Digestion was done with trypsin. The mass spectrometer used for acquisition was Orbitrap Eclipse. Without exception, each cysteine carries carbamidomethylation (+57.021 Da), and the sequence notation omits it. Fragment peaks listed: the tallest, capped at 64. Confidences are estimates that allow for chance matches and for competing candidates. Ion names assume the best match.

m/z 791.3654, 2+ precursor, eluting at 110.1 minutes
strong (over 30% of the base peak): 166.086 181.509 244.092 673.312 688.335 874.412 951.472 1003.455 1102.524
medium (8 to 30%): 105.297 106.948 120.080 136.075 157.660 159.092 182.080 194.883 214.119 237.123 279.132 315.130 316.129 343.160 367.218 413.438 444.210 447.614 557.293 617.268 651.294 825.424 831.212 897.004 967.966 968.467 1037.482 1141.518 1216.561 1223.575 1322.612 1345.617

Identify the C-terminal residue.
That is phenylalanine (F).

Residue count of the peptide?
A total of 13 residues.

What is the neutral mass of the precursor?
In daltons, 1580.716, from (m/z − 1.00728) × 2.

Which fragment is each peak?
[(166.09, "y1 +F"), (237.12, "y2 +A"), (557.29, "b5"), (688.34, "b6 +M"), (874.41, "b7 +W"), (1003.46, "b8 +E"), (1102.52, "b9 +V"), (1216.56, "b10 +N"), (1345.62, "b11 +E"), (673.31, "b11(2+)"), (214.12, "internal VN"), (244.09, "internal NE"), (315.13, "internal NEA"), (316.13, "internal WE"), (343.16, "internal EVN"), (120.08, "F immonium"), (159.09, "W immonium")]

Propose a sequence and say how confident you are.
KEDIAMWEVNEAF 0.99

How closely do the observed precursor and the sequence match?
Since the calculated m/z is 791.3663, the error works out to -1.2 ppm.

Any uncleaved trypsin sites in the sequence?
Missed cleavages: 1; C-terminal to K1.